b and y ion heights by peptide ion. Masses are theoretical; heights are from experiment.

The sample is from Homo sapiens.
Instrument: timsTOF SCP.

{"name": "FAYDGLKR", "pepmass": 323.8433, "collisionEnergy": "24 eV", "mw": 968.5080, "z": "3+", "msms": [[303.21,0.84,"y2"],[416.30,0.51,"y3"],[473.32,1.00,"y4"],[588.35,1.00,"y5"],[751.41,0.19,"y6"]]}

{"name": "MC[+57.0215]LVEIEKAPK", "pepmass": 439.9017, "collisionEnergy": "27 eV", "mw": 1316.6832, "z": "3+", "msms": [[244.17,0.58,"y2"],[292.08,0.64,"b2"],[315.20,0.27,"y3"],[405.16,1.00,"b3"],[407.74,0.75,"y7^2"],[443.30,0.71,"y4"],[513.81,0.61,"y9^2"],[572.34,0.80,"y5"],[633.27,0.76,"b5"],[685.42,0.73,"y6"],[814.47,0.76,"y7"]]}

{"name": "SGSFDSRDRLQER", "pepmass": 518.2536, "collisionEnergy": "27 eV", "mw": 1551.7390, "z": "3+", "msms": [[351.21,0.94,"y5^2"],[408.72,0.18,"y6^2"],[432.22,0.82,"y3"],[494.19,0.22,"b5"],[504.73,0.28,"b9^2"],[530.29,1.00,"y8^2"],[545.30,0.65,"y4"],[581.22,0.09,"b6"],[661.33,0.69,"y10^2"],[689.82,0.56,"b12^2"],[701.41,0.38,"y5"],[733.36,0.63,"y12^2"],[737.32,0.68,"b7"],[852.35,0.50,"b8"]]}

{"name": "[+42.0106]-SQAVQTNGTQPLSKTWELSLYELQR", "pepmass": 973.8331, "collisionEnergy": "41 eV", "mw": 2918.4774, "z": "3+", "msms": [[258.11,0.24,"b2"],[303.18,0.48,"y2"],[329.15,0.87,"b3"],[354.69,0.64,"y5^2"],[411.23,0.12,"y6^2"],[416.26,0.98,"y3"],[428.21,1.00,"b4"],[545.30,0.87,"y4"],[556.27,0.46,"b5"],[657.32,0.58,"b6"],[708.37,0.69,"y5"],[771.36,0.25,"b7"],[783.42,0.73,"y12^2"],[792.40,0.41,"b15^2"],[821.45,0.48,"y6"],[826.94,0.13,"y13^2"],[908.48,0.65,"y7"],[932.00,0.63,"y15^2"],[1021.57,0.14,"y8"],[1182.61,0.94,"y20^2"],[1246.64,0.75,"y21^2"],[1336.69,0.39,"y10"]]}

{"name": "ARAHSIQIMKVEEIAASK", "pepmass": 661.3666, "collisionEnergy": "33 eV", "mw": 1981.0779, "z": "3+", "msms": [[234.14,0.50,"y2"],[299.18,0.31,"b3"],[305.18,0.63,"y3"],[376.22,0.49,"y4"],[382.71,0.53,"b7^2"],[423.73,0.60,"y8^2"],[436.24,0.36,"b4"],[439.25,0.91,"b8^2"],[489.30,0.54,"y5"],[504.77,0.60,"b9^2"],[523.27,0.63,"b5"],[553.30,0.34,"y10^2"],[568.82,0.36,"b10^2"],[609.84,0.34,"y11^2"],[618.35,0.24,"y6"],[618.36,0.61,"b11^2"],[636.36,0.45,"b6"],[673.87,0.34,"y12^2"],[682.88,0.28,"b12^2"],[747.39,1.00,"y7"],[747.40,0.73,"b13^2"],[764.42,0.59,"b7"],[839.46,0.47,"b15^2"],[846.46,0.25,"y8"],[874.98,0.09,"b16^2"],[877.50,0.50,"b8"],[1008.54,0.07,"b9"],[1218.68,0.31,"y11"]]}

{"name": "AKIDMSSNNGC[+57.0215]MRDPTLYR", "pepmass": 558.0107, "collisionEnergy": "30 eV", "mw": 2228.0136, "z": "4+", "msms": [[200.14,0.56,"b2"],[313.22,0.85,"b3"],[325.19,0.45,"y5^2"],[338.18,0.43,"y2"],[367.18,0.60,"b7^2"],[428.25,0.73,"b4"],[451.27,0.08,"y3"],[460.75,0.78,"y7^2"],[481.22,0.37,"b9^2"],[509.73,0.46,"b10^2"],[526.27,0.32,"y8^2"],[552.31,0.20,"y4"],[559.29,0.73,"b5"],[606.29,0.53,"y9^2"],[634.80,0.78,"y10^2"],[646.32,0.38,"b6"],[649.37,1.00,"y5"],[691.82,0.81,"y11^2"],[733.32,0.46,"b13^2"],[748.84,0.43,"y12^2"],[790.83,0.47,"b14^2"],[792.36,0.37,"y13^2"],[835.87,0.44,"y14^2"],[847.40,0.40,"b8"]]}

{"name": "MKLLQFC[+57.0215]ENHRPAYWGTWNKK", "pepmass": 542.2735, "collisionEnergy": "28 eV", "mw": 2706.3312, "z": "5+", "msms": [[260.14,0.96,"b2"],[275.21,0.43,"y2"],[373.23,1.00,"b3"],[381.22,0.51,"b6^2"],[389.25,0.38,"y3"],[486.31,0.57,"b4"],[541.77,0.73,"y8^2"],[575.33,0.62,"y4"],[676.38,0.30,"y5"],[703.87,0.60,"y11^2"],[733.40,0.16,"y6"],[772.40,0.85,"y12^2"],[893.94,0.65,"y14^2"],[919.48,0.18,"y7"]]}

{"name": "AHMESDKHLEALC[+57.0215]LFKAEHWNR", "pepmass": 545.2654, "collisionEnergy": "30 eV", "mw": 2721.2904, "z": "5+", "msms": [[209.10,0.44,"b2"],[289.16,1.00,"y2"],[306.65,0.34,"y4^2"],[340.14,0.33,"b3"],[371.17,0.84,"y5^2"],[400.17,0.43,"b7^2"],[406.69,0.87,"y6^2"],[468.70,0.31,"b8^2"],[469.19,0.43,"b4"],[470.74,0.48,"y7^2"],[475.24,0.16,"y3"],[525.25,0.62,"b9^2"],[544.28,0.93,"y8^2"],[556.22,0.50,"b5"],[589.77,0.40,"b10^2"],[600.82,0.52,"y9^2"],[612.30,0.64,"y4"],[625.29,0.38,"b11^2"],[671.25,0.53,"b6"],[680.83,0.40,"y10^2"],[681.83,0.47,"b12^2"],[741.34,0.46,"y5"],[772.89,0.50,"y12^2"],[799.34,0.28,"b7"],[812.38,0.49,"y6"],[837.41,0.44,"y13^2"],[940.47,0.40,"y7"],[1087.54,0.24,"y8"]]}

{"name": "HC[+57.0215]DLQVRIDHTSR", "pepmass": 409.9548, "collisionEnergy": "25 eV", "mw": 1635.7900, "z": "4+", "msms": [[250.63,0.96,"y4^2"],[262.15,0.68,"y2"],[298.10,0.48,"b2"],[363.20,0.86,"y3"],[413.12,1.00,"b3"],[442.74,0.74,"y7^2"],[455.22,0.89,"b7^2"],[492.27,0.42,"y8^2"],[500.26,0.43,"y4"],[526.21,0.47,"b4"],[556.30,0.77,"y9^2"],[569.28,0.71,"b9^2"],[612.84,0.45,"y10^2"],[728.37,0.31,"y6"]]}

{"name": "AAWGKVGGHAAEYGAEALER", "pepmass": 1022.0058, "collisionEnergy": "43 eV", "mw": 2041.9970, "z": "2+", "msms": [[386.18,0.93,"b4"],[488.28,0.22,"y4"],[514.28,0.58,"b5"],[613.35,0.17,"b6"],[670.37,0.40,"b7"],[745.38,0.38,"y7"],[864.45,0.82,"b9"],[935.48,1.00,"b10"]]}

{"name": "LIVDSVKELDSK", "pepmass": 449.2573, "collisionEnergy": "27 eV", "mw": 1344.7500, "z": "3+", "msms": [[234.14,0.75,"y2"],[349.17,0.30,"y3"],[441.27,0.55,"b4"],[453.25,0.53,"y8^2"],[462.26,0.35,"y4"],[499.30,0.38,"b9^2"],[510.76,1.00,"y9^2"],[560.30,0.73,"y10^2"],[591.30,0.61,"y5"],[616.84,0.57,"y11^2"],[719.39,0.44,"y6"],[818.46,0.56,"y7"],[884.51,0.32,"b8"],[905.49,0.40,"y8"],[1020.52,0.35,"y9"]]}

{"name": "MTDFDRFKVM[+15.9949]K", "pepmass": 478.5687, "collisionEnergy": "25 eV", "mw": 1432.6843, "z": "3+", "msms": [[233.10,0.58,"b2"],[294.15,0.53,"y2"],[393.22,0.52,"y3"],[412.74,0.60,"y6^2"],[470.26,0.96,"y7^2"],[521.31,0.63,"y4"],[543.79,0.67,"y8^2"],[601.31,1.00,"y9^2"],[651.83,0.63,"y10^2"],[668.38,0.66,"y5"]]}

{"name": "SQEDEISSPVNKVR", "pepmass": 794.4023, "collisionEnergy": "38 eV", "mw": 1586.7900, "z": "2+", "msms": [[274.19,0.92,"y2"],[345.14,0.84,"b3"],[460.17,1.00,"b4"],[516.33,0.74,"y4"],[589.21,0.90,"b5"],[712.45,0.78,"y6"],[799.48,0.78,"y7"],[886.51,0.95,"y8"],[999.59,0.66,"y9"]]}